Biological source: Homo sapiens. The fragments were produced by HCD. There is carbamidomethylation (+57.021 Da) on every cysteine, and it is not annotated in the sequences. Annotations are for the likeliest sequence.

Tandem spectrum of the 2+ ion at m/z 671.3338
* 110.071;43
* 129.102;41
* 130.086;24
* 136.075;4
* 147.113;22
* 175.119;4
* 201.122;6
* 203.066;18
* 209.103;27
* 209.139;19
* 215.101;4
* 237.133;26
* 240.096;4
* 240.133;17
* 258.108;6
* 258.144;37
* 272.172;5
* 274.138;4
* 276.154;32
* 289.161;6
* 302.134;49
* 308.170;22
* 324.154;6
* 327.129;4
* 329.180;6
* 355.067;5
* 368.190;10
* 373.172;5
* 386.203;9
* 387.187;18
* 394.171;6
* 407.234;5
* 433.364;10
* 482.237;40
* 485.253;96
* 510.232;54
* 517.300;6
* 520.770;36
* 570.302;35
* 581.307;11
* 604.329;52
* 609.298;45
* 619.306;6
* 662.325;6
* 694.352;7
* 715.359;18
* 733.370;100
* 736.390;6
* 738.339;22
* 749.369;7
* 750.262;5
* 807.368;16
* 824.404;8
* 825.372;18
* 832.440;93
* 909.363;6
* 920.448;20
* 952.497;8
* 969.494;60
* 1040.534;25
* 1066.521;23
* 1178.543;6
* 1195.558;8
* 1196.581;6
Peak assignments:
mz,ion
147.113,y1 +K
276.154,y2 +E
517.300,y4 +LQ
604.329,y5 +S
733.370,y6 +E
832.440,y7 +V
969.494,y8 +H
485.253,y8++
1040.534,y9 +A
520.770,y9++
570.302,y10++ +V
203.066,b2 +SD
302.134,b3 +V
373.172,b4 +A
510.232,b5 +H
609.298,b6 +V
738.339,b7 +E
825.372,b8 +S
1066.521,b10 +LQ
1195.558,b11 +E
129.102,y1-H2O
130.086,y1-NH3
258.144,y2-H2O
386.203,y3-H2O
387.187,y3-NH3
715.359,y6-H2O
619.306,y11-NH3++
807.368,b8-H2O
920.448,b9-H2O
1178.543,b11-NH3
274.138,a3
482.237,a5
581.307,a6
662.325,precursor-H2O++
201.122,internal-SL
209.103,internal-AH
209.139,internal-HV-CO
215.101,internal-DV
237.133,internal-HV
240.096,internal-QE-H2O
258.108,internal-QE
308.170,internal-VAH
329.180,internal-SLQ
110.071,immonium H
Peptide call: SDVAHVESLQEK - 0.99
Mods: none
Molecular formula: C56H92N16O22
Explained intensity: 90%